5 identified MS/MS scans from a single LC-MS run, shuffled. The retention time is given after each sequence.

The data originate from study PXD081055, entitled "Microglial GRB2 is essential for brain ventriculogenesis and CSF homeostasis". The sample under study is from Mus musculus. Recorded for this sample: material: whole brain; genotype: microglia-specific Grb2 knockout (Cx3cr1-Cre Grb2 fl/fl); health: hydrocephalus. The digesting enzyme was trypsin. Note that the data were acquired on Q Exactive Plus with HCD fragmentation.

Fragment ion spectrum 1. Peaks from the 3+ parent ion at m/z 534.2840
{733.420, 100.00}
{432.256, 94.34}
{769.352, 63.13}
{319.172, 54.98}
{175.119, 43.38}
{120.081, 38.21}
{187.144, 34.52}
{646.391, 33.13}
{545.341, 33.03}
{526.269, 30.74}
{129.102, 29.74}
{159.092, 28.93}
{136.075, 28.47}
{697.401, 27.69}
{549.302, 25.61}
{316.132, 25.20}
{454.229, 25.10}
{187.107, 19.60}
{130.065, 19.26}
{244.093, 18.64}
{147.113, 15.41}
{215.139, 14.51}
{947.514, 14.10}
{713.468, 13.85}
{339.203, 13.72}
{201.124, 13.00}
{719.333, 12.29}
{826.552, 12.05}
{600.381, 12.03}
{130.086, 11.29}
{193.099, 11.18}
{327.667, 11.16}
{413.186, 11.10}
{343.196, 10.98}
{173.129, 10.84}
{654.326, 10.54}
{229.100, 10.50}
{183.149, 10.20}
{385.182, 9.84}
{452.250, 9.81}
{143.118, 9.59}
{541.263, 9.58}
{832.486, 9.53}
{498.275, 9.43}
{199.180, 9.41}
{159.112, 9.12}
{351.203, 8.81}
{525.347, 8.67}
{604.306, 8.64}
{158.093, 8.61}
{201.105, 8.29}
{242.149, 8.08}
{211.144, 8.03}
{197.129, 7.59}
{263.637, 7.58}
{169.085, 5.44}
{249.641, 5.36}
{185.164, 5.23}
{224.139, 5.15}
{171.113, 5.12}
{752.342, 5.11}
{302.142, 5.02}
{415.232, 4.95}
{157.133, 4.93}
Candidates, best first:
#1 PMSPLQDVSTIIGSR	confident, 99%
Peak assignments: y(1) 175.12 | y(3) 319.17 | y(4) 432.26 | y(5) 545.34 | y(6) 646.39 | y(7) 733.42 | y(8) 832.49 | y(9) 947.51 | b(2) 229.10 | b(3) 316.13 | b(4) 413.19 | b(5) 526.27 | b(6) 654.33 | b(7) 769.35 | y(1)-NH3 158.09 | y(3)-NH3 302.14 | y(4)-NH3 415.23 | a(2) 201.11 | a(5) 498.28 | int(IG-CO) 143.12 | int(VS-CO) 159.11 | int(IG) 171.11 | int(PL-CO) 183.15 | int(VS) 187.11 | int(TI-CO) 187.14 | int(TI-H2O) 197.13 | int(PL) 211.14 | int(TI) 215.14 | int(LQ) 242.15 | int(QD) 244.09 | int(PLQ) 339.20 | int(PLQD) 454.23
RT: 135.8 min

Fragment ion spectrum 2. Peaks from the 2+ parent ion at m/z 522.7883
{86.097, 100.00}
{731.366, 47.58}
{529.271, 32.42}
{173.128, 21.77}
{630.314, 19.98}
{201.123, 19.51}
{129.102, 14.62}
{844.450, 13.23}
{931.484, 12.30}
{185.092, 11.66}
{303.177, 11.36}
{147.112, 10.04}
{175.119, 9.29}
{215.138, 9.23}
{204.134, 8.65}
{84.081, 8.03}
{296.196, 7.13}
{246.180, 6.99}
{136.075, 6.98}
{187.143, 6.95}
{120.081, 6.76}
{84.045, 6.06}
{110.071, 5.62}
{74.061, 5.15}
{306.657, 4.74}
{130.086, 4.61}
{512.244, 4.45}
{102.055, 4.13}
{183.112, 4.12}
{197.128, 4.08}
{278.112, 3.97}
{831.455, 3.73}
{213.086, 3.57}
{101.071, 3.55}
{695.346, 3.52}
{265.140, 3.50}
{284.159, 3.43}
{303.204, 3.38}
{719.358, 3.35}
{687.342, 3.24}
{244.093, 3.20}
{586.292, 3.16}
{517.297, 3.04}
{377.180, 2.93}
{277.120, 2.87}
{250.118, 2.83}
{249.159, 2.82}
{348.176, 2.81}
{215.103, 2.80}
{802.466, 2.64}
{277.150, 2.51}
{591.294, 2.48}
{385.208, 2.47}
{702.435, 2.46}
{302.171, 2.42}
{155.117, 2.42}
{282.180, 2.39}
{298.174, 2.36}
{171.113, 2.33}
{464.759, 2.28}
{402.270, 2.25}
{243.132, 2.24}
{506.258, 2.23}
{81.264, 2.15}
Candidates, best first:
#1 LSITTPEQR	confident, 99%
Peak assignments: y(1) 175.12 | y(2) 303.18 | y(4) 529.27 | y(4)++ 265.14 | y(5) 630.31 | y(6) 731.37 | y(7) 844.45 | y(8) 931.48 | b(2) 201.12 | y(4)-NH3 512.24 | y(5)-H2O++ 306.66 | b(2)-H2O 183.11 | b(3)-H2O 296.20 | a(2) 173.13 | int(IT-CO) 187.14 | int(IT-H2O) 197.13 | int(IT) 215.14 | int(SIT-H2O) 284.16 | int(SIT) 302.17 | imm. T 74.06 | imm. E-H2O 84.05 | imm. L/I 86.10 | imm. Q 101.07 | imm. E 102.06
RT: 49.7 min

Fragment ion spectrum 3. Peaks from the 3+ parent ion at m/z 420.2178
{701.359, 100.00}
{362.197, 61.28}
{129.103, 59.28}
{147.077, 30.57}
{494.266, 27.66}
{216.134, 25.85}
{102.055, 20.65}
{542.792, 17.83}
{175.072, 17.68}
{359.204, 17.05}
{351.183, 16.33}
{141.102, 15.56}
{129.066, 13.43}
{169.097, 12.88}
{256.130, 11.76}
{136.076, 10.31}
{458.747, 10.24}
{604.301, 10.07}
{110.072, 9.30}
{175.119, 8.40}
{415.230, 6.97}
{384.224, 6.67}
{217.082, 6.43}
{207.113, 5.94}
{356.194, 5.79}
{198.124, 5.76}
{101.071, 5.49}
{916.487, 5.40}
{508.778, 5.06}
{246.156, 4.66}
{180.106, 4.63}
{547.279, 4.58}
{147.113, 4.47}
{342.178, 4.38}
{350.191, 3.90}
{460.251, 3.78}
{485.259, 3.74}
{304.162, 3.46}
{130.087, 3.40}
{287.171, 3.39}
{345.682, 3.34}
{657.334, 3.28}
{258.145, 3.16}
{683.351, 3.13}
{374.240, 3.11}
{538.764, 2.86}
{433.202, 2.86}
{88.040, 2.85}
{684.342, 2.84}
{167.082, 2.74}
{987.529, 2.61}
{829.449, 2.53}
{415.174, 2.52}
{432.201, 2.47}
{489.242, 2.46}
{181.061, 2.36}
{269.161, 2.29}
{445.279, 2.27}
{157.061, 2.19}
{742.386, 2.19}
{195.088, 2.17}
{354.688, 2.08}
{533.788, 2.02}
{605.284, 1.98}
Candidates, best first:
#1 SSPASKPGSTPSR	confident, 99%
Peak assignments: y(1) 175.12 | y(3) 359.20 | y(3)++ 180.11 | y(4) 460.25 | y(5) 547.28 | y(6) 604.30 | y(7) 701.36 | y(7)++ 351.18 | y(8) 829.45 | y(8)++ 415.23 | y(9) 916.49 | y(9)++ 458.75 | y(10) 987.53 | y(10)++ 494.27 | y(11)++ 542.79 | y(11)+++ 362.20 | b(2) 175.07 | y(3)-NH3 342.18 | y(7)-H2O 683.35 | y(10)-H2O++ 485.26 | y(11)-H2O++ 533.79 | b(2)-H2O 157.06 | a(2) 147.08 | int(PA-CO) 141.10 | int(PA) 169.10 | int(SK-H2O) 198.12 | int(SK) 216.13 | int(SPA) 256.13 | int(ASK-H2O) 269.16 | int(ASK) 287.17 | int(PASK) 384.22
RT: 17.1 min

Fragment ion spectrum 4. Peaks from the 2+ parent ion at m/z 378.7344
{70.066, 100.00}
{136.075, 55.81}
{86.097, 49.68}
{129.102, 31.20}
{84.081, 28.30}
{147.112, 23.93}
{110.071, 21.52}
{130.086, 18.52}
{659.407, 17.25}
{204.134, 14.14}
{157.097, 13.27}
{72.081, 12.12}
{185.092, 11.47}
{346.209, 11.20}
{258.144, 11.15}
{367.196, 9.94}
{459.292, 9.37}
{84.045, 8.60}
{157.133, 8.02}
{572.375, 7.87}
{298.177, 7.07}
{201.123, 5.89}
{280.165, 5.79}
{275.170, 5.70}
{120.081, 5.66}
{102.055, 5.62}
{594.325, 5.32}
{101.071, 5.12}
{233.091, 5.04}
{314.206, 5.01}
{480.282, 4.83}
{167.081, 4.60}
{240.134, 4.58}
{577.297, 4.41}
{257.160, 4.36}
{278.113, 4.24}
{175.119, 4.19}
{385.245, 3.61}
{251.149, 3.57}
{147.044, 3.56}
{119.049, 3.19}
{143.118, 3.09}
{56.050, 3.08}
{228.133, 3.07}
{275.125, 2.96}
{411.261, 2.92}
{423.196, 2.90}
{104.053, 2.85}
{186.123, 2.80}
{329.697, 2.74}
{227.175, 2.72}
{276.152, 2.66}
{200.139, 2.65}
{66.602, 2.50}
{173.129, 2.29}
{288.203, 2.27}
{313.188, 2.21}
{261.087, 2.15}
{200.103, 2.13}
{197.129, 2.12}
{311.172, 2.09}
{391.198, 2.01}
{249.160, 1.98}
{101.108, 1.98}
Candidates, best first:
#1 PSLLAQK	confident, 99%
Peak assignments: y(1) 147.11 | y(2) 275.17 | y(3) 346.21 | y(4) 459.29 | y(5) 572.38 | y(6) 659.41 | b(2) 185.09 | b(3) 298.18 | b(4) 411.26 | y(1)-H2O 129.10 | y(1)-NH3 130.09 | y(2)-H2O 257.16 | y(2)-NH3 258.14 | b(2)-H2O 167.08 | b(3)-H2O 280.17 | a(2) 157.10 | int(SL-CO) 173.13 | int(AQ) 200.10 | int(SL) 201.12 | int(LL) 227.18 | int(LAQ) 313.19 | int(SLL) 314.21 | int(SLLA) 385.25 | imm. P 70.07 | imm. Q-NH3 84.05 | imm. K-NH3 84.08 | imm. L/I 86.10 | imm. Q 101.07 | imm. K 101.11
RT: 37.6 min

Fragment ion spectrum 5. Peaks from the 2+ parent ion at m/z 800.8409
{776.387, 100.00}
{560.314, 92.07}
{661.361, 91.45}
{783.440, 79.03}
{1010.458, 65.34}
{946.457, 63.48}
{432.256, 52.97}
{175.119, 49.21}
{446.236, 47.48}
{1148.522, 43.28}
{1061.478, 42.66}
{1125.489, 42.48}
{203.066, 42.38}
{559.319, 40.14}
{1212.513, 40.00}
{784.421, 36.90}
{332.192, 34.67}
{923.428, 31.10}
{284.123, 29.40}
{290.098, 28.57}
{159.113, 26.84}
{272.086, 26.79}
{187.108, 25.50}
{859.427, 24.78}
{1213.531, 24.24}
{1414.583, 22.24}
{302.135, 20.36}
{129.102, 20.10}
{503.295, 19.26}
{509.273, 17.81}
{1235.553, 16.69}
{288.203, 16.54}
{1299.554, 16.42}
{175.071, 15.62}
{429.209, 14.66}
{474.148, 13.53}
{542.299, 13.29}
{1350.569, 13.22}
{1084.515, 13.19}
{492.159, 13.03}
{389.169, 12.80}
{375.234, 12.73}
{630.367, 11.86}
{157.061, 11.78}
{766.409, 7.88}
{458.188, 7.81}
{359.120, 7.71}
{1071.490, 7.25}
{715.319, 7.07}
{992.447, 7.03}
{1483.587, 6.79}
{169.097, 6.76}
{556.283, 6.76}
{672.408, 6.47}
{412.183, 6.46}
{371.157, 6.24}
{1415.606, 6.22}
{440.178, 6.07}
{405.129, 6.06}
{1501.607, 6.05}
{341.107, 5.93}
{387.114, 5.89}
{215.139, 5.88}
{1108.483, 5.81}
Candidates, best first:
#1 VSDSSDSM[Oxidation]DTGAGSIR	confident, 99%
Peak assignments: y(1) 175.12 | y(2) 288.20 | y(3) 375.23 | y(4) 432.26 | y(5) 503.30 | y(6) 560.31 | y(7) 661.36 | y(8) 776.39 | y(9) 923.43 | y(10) 1010.46 | y(11) 1125.49 | y(12) 1212.51 | y(13) 1299.55 | y(14) 1414.58 | y(15) 1501.61 | b(2) 187.11 | b(3) 302.14 | b(4) 389.17 | y(6)-H2O 542.30 | y(9)-CH4SO 859.43 | y(10)-CH4SO 946.46 | y(10)-H2O 992.45 | y(12)-CH4SO 1148.52 | y(13)-CH4SO 1235.55 | y(14)-CH4SO 1350.57 | y(15)-H2O 1483.59 | b(2)-H2O 169.10 | b(3)-H2O 284.12 | b(4)-H2O 371.16 | b(5)-H2O 458.19 | a(2) 159.11 | int(SS-H2O) 157.06 | int(SS) 175.07 | int(SD) 203.07 | int(SDS-H2O) 272.09 | int(SDS) 290.10
RT: 26.3 min